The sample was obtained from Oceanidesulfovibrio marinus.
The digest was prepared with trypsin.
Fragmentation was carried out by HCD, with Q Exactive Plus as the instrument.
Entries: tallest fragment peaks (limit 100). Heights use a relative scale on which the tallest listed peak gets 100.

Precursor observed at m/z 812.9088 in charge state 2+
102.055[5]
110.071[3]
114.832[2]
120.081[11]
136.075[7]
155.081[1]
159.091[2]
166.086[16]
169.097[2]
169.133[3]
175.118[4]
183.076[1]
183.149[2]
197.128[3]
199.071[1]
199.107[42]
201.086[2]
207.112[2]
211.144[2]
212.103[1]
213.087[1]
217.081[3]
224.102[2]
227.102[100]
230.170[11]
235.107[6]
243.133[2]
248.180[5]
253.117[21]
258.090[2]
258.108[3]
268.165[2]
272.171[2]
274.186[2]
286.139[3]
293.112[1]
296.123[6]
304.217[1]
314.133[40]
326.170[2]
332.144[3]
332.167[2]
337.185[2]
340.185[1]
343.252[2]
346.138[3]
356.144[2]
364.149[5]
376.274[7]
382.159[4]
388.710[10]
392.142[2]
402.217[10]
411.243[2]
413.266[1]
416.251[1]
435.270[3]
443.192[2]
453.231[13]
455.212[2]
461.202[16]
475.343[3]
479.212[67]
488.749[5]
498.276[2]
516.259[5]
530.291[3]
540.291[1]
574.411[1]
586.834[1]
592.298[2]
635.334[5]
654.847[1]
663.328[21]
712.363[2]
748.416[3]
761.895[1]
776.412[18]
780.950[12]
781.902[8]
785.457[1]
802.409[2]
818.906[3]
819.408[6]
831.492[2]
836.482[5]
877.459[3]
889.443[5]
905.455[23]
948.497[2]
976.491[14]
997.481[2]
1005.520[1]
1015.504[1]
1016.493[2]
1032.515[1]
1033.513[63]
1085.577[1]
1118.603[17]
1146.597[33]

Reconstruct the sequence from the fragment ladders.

Precursor m/z 812.9088 at 2+ works out to 1623.803 Da neutral mass.

y series (read from the C-terminus; start 19.018, water plus a proton):
y1 166.086: +147.068 = F
y2 253.117: +87.031 = S
y3 382.159: +129.042 = E
y4 479.212: +97.053 = P
y5 592.298: +113.086 = L/I
From the last y ion to the intact peptide (MH+): 1032.51 = a gap that this step does not resolve

b ions, from the N-terminus, starting at a proton (1.007):
b2 402.217: +401.210 = a gap (could be D + G, after taking off the terminal +229.16, in either order)
b3 516.259: +114.042 = N
b4 663.328: +147.069 = F
b5 776.412: +113.084 = L/I
b6 905.455: +129.043 = E
b7 976.491: +71.036 = A
b8 1033.513: +57.022 = G
b9 1146.597: +113.084 = L/I

Together the steps give [401.210]NFLEAGLPESF, with each open stretch written as its mass. Leu and Ile weigh the same, so both are written L.

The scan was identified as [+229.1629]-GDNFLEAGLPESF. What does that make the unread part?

[+229.1629]-GD weighs 401.211, for the gap of 401.210.
The whole peptide comes to 1623.798 Da, against 1623.803 measured.

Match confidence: near certain
Fragment matches: 166.086 y1, 253.117 y2, 382.159 y3, 479.212 y4, 592.298 y5, 402.217 b2, 516.259 b3, 663.328 b4, 776.412 b5, 905.455 b6, 976.491 b7, 1033.513 b8, 1146.597 b9, 235.107 y2-H2O, 364.149 y3-H2O, 461.202 y4-H2O, 1015.504 b8-H2O, 1016.493 b8-NH3, 635.334 a4, 748.416 a5, 877.459 a6, 948.497 a7, 1005.520 a8, 1118.603 a9, 183.076 internal-EA-H2O, 183.149 internal-LP-CO, 199.071 internal-ES-H2O, 199.107 internal-PE-CO, 201.086 internal-EA, 211.144 internal-LP, 217.081 internal-ES, 227.102 internal-PE, 243.133 internal-LE, 258.108 internal-EAG, 268.165 internal-GLP, 296.123 internal-PES-H2O, 314.133 internal-PES, 340.185 internal-LPE, 102.055 immonium E, 120.081 immonium F, 230.170 whole tag